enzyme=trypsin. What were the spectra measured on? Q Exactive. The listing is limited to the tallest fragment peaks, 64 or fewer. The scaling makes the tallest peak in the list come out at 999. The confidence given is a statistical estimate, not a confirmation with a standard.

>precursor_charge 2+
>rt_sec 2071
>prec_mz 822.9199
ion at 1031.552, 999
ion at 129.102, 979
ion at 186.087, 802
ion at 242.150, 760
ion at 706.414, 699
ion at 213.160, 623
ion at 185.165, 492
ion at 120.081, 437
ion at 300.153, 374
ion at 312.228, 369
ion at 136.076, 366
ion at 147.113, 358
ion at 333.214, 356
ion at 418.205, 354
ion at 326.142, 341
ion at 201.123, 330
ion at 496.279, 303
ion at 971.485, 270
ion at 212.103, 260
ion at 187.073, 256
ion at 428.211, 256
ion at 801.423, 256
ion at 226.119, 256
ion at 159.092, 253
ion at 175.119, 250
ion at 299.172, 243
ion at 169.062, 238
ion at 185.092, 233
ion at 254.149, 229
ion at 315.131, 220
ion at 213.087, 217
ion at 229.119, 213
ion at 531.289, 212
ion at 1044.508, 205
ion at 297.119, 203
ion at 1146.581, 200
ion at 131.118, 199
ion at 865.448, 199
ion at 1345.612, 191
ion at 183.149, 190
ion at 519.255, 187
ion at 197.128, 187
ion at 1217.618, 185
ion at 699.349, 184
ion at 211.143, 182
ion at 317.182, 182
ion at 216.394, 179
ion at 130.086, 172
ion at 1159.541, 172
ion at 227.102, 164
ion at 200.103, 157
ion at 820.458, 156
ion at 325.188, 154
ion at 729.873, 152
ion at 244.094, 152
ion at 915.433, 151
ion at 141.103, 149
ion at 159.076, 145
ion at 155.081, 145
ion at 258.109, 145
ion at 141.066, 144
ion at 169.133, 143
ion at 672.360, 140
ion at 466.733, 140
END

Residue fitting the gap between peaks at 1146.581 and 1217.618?
The separation is 71.037, consistent with alanine (A) at residue mass 71.037.

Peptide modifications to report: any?
Negative.

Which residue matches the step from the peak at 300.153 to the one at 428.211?
The match is glutamine (Q): gap 128.058, residue mass 128.059.

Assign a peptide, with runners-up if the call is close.
#1 ADLQADPNNPLYSVK: very likely

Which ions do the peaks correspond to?
1031.552 -> y9+, 129.102 -> y1-H2O+, 706.414 -> y6+, 300.153 -> b3+, 136.076 -> imm(Y), 147.113 -> y1+, 333.214 -> y3+, 496.279 -> y4+, 187.073 -> b2+, 428.211 -> b4+, 169.062 -> b2-H2O+, 315.131 -> internal QAD, 1146.581 -> y10+, 1217.618 -> y11+, 699.349 -> internal PNNPLY, 130.086 -> y1-NH3+, 820.458 -> y7+, 325.188 -> internal NPL, 159.076 -> a2+

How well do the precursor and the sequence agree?
The expected m/z is 822.9150, making the error +5.9 ppm.